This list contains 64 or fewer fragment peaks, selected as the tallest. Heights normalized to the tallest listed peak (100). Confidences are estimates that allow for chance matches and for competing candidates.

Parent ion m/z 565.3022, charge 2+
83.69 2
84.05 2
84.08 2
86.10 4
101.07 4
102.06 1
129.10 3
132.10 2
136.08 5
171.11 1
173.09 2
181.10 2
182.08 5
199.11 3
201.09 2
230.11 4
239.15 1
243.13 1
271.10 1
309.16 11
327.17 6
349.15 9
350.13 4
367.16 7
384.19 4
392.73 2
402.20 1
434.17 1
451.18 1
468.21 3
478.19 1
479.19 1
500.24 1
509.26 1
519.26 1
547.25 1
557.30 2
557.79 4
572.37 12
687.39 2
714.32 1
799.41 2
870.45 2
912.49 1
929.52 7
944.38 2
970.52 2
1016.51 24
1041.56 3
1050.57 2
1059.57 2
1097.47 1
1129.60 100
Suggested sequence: AELEDRRQL
Reliability: strong, 90%
Modified residues: none
Formula: C46H80N16O17
Calculated mass: 1128.5887 Da
Precursor error: +1.0 ppm
Intensity explained: 53%
Backbone bonds with an ion: 5 of 8
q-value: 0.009
Measured neutral mass: 1128.590 Da
Ions assigned:
1129.60 → precursor+
572.37 → y4+
929.52 → y7+
101.07 → immonium Q
86.10 → immonium L/I
201.09 → b2+
84.05 → immonium E-H2O
687.39 → y5+
870.45 → b7+
173.09 → a2+
132.10 → y1+
799.41 → y6-NH3+
912.49 → y7-NH3+
102.06 → immonium E
243.13 → y2-NH3+

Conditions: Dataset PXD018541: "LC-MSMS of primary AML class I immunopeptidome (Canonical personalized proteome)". The sample comes from Homo sapiens. Recorded for this sample: material: xenograft tumor from NSG mouse; clinical group: acute myeloid leukemia; extract: MHC class I peptides. Take into account that no protease digestion was applied to these peptides. The instrument was Q Exactive HF.